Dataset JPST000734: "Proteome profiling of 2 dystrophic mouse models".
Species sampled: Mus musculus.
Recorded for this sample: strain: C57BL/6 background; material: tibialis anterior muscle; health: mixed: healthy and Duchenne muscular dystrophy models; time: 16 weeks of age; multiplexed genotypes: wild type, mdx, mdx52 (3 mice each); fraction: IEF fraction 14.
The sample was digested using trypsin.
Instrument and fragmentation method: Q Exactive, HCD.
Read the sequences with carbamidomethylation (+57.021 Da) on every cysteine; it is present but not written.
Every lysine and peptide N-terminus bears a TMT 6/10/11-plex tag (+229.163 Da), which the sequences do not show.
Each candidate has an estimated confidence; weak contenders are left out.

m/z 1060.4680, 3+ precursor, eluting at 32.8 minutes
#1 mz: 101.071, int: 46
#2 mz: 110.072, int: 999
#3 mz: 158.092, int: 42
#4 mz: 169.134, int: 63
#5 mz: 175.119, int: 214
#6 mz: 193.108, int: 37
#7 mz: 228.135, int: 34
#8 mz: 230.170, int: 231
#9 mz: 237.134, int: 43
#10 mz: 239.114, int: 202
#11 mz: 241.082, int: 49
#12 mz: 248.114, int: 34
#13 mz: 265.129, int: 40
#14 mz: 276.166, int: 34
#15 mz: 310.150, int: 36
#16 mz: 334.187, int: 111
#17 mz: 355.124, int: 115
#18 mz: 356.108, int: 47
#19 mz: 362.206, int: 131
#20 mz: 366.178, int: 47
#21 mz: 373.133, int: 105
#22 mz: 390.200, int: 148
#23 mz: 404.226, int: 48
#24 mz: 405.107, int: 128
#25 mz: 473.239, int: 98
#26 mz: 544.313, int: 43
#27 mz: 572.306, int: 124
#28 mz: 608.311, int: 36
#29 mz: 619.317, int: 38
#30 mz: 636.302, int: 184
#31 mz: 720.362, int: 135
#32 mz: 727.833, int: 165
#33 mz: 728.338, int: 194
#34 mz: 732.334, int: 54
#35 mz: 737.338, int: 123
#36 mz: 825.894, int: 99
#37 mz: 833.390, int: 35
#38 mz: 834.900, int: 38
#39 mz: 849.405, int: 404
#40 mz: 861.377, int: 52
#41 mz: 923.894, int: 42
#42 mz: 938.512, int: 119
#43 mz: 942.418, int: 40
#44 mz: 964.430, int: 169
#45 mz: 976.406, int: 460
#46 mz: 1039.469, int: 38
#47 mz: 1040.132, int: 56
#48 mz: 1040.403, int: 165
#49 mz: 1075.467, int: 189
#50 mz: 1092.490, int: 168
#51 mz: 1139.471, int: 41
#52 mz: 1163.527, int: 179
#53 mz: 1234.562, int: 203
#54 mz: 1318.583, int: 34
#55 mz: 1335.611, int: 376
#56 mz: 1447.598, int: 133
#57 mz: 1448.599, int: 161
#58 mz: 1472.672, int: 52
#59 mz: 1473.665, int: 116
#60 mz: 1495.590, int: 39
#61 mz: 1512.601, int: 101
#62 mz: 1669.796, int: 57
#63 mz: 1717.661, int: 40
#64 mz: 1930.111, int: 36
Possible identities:
#1 CM(ox)VCEDVQEDPVHTAAQDETSQQTR, 99%
Theoretical neutral mass: 3178.3804 Da
Matched intensity: 85%
Cleavages seen: 17 of 24
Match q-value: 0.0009
From protein: Cardiac-enriched FHL2-interacting protein (CEFIP, D3Z1D3)
Protein positions: 927-951
Ion assignments:
#1 mz: 101.071, int: 46 <Imm-Q>
#2 mz: 110.072, int: 999 <Imm-H>
#3 mz: 158.092, int: 42 <y1-17>
#4 mz: 169.134, int: 63 <none>
#5 mz: 175.119, int: 214 <y1>
#6 mz: 193.108, int: 37 <none>
#7 mz: 228.135, int: 34 <int. VQ>
#8 mz: 230.170, int: 231 <whole tag>
#9 mz: 237.134, int: 43 <int. VH>
#10 mz: 239.114, int: 202 <int. HT>
#11 mz: 241.082, int: 49 <none>
#12 mz: 248.114, int: 34 <none>
#13 mz: 265.129, int: 40 <none>
#14 mz: 276.166, int: 34 <y2>
#15 mz: 310.150, int: 36 <int. HTA>
#16 mz: 334.187, int: 111 <int. PVH>
#17 mz: 355.124, int: 115 <int. QED-18>
#18 mz: 356.108, int: 47 <none>
#19 mz: 362.206, int: 131 <a1>
#20 mz: 366.178, int: 47 <none>
#21 mz: 373.133, int: 105 <int. QED>
#22 mz: 390.200, int: 148 <b1>
#23 mz: 404.226, int: 48 <y3>
#24 mz: 405.107, int: 128 <int. CED>
#25 mz: 473.239, int: 98 <b2-64>
#26 mz: 544.313, int: 43 <none>
#27 mz: 572.306, int: 124 <b3-64>
#28 mz: 608.311, int: 36 <a3>
#29 mz: 619.317, int: 38 <y5>
#30 mz: 636.302, int: 184 <b3>
#31 mz: 720.362, int: 135 <y6>
#32 mz: 727.833, int: 165 <y13-18^2>
#33 mz: 728.338, int: 194 <y13-18^2 M+1>
#34 mz: 732.334, int: 54 <b4-64>
#35 mz: 737.338, int: 123 <none>
#36 mz: 825.894, int: 99 <y15-18^2>
#37 mz: 833.390, int: 35 <none>
#38 mz: 834.900, int: 38 <y15^2>
#39 mz: 849.405, int: 404 <y7>
#40 mz: 861.377, int: 52 <b5-64>
#41 mz: 923.894, int: 42 <none>
#42 mz: 938.512, int: 119 <none>
#43 mz: 942.418, int: 40 <none>
#44 mz: 964.430, int: 169 <y8>
#45 mz: 976.406, int: 460 <b6-64>
#46 mz: 1039.469, int: 38 <none>
#47 mz: 1040.132, int: 56 <none>
#48 mz: 1040.403, int: 165 <b6>
#49 mz: 1075.467, int: 189 <y9-17>
#50 mz: 1092.490, int: 168 <y9>
#51 mz: 1139.471, int: 41 <b7>
#52 mz: 1163.527, int: 179 <y10>
#53 mz: 1234.562, int: 203 <y11>
#54 mz: 1318.583, int: 34 <y12-17>
#55 mz: 1335.611, int: 376 <y12>
#56 mz: 1447.598, int: 133 <b10-64>
#57 mz: 1448.599, int: 161 <b10-64 M+1>
#58 mz: 1472.672, int: 52 <y13>
#59 mz: 1473.665, int: 116 <none>
#60 mz: 1495.590, int: 39 <none>
#61 mz: 1512.601, int: 101 <none>
#62 mz: 1669.796, int: 57 <none>
#63 mz: 1717.661, int: 40 <none>
#64 mz: 1930.111, int: 36 <none>